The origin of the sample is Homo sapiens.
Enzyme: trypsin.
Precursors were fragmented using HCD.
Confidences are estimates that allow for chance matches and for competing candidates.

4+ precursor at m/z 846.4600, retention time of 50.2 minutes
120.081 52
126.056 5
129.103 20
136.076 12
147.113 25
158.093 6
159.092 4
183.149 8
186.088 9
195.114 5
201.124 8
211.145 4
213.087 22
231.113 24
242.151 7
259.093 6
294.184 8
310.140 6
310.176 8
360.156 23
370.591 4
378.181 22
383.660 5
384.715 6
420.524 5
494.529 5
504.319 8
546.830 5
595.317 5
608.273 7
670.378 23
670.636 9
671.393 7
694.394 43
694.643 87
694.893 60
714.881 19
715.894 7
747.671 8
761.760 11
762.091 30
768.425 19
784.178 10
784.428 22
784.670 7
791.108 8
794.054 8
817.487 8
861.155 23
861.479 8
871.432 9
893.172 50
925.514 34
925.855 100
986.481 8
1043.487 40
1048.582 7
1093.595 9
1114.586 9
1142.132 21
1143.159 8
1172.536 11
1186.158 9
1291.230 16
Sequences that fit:
1) FTFPDPPPLSPPVLGLHGVTFGYQGQKPLFK with an M+1 precursor (confidence 90%)
Modified residues: none; Molecular formula: C165H241N37O40; Monoisotopic mass: 3380.7962 Da; Cleavages seen: 9 of 30; Protein: ATP-binding cassette sub-family F member 1 (ABCF1, Q8NE71); Protein positions: 612-642; Neutral mass: 3381.811 Da (M+1 peak); Stretches of unproven order: F1-T2, F3-D5, P7-S10, P12-Q24, G25-K27, P28-L29
Fragment ions: 120.081 (imm F), 129.103 (y1-H2O), 136.076 (imm Y), 147.113 (y1), 231.113 (b2-H2O), 294.184 (y2), 310.140 (int. PDP), 360.156 (int. FPD), 378.181 (b3-H2O), 504.319 (y4), 608.273 (b5), 761.760 (y21+++), 762.091 (y21+++ M+1), 784.178 (y29++++), 784.428 (y29++++ M+1), 817.487 (y7), 893.172 (y25+++), 925.514 (y26+++), 925.855 (y26+++ M+1), 1093.595 (y20++), 1142.132 (y21++)